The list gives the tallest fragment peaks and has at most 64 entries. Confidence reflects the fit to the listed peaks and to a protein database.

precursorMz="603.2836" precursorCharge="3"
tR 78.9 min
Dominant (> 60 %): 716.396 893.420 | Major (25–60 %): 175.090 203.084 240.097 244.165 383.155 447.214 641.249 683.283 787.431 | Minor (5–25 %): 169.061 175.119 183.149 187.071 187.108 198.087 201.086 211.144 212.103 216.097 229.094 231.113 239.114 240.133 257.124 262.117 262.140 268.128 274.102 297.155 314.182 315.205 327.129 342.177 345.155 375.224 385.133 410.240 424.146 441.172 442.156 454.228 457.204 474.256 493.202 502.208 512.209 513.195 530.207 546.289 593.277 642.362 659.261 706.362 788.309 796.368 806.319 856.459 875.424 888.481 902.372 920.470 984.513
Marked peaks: 262.140 = y2 +DK | 375.224 = y3 +I | 546.289 = y5 +GN | 716.396 = y7 +LG | 787.431 = y8 +A | 888.481 = y9 +T | 257.124 = b2 +QQ | 659.261 = b6 | 806.319 = b7 +F | 984.513 = y10-H2O | 239.114 = b2-H2O | 240.097 = b2-NH3 | 327.129 = b3-NH3 | 441.172 = b4-H2O | 442.156 = b4-NH3 | 512.209 = b5-H2O | 513.195 = b5-NH3 | 641.249 = b6-H2O | 788.309 = b7-H2O | 902.372 = b8-H2O | 229.094 = int GGN | 274.102 = int SDA | 342.177 = int LGGN
Leading candidate: QQSDAEFNTALGGNIDK
Confidence: 99%
Modified residues: none
Formula: C75H118N22O30
Precursor mass error: -5.2 ppm
Explained intensity: 35%
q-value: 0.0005
Residues whose order the peaks leave open: S3-E6, L11-G12, G13-N14, D16-K17

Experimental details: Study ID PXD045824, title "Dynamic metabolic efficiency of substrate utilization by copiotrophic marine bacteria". The study's record names Alteromonas macleodii and Ruegeria pomeroyi DSS-3. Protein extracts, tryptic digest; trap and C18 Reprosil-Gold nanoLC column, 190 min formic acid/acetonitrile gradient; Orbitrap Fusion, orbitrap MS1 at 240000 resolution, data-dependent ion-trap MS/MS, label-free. The protein sample was treated with trypsin for digestion. MS used: Orbitrap Fusion.